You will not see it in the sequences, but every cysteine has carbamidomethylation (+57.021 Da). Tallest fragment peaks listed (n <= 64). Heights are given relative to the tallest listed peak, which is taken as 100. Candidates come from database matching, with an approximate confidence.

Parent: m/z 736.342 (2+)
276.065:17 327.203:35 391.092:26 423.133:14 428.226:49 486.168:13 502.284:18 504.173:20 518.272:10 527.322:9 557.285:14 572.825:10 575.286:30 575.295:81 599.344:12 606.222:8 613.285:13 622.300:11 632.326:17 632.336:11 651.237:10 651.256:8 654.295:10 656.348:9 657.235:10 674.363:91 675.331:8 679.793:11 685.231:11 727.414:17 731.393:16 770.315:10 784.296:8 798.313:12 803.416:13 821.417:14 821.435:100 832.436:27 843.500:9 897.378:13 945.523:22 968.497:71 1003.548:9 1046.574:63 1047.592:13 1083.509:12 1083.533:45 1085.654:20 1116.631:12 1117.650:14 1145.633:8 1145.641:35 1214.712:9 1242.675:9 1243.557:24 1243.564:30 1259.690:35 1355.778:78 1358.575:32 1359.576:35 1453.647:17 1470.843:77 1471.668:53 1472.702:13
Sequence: LDCDFFVFSGHK
Confidence in the match: 99%
Other contenders: none
Chemical formula: C68H94N16O19S | Precursor neutral mass: 1470.669 Da | Residues the ladder does not order: S9-K12
Identified fragments: y7 (821.44) | y6 (674.36) | y5 (575.30) | y8 (968.50) | parent (1471.67) | y4 (428.23) | y9 (1083.53) | y11 M+1 (1359.58) | y11 (1358.58) | int DCD (391.09) | y10 (1243.56) | b4 (504.17) | y5-H2O (557.29) | int CDF (423.13) | b4-H2O (486.17) | y10-H2O^2 (613.29) | b7 (897.38) | y7-H2O (803.42) | b6 (798.31) | y11^2 (679.79) | a6 (770.32) | b5 (651.24) | y6-H2O (656.35)

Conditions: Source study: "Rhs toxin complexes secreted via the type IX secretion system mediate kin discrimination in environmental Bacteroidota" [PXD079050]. In terms of species, the sample is from Chryseobacterium nematophagum. Sample details: material: culture supernatant (secreted proteins); time: overnight culture; extract: TCA precipitation. The digestion used trypsin. Data were collected on timsTOF HT.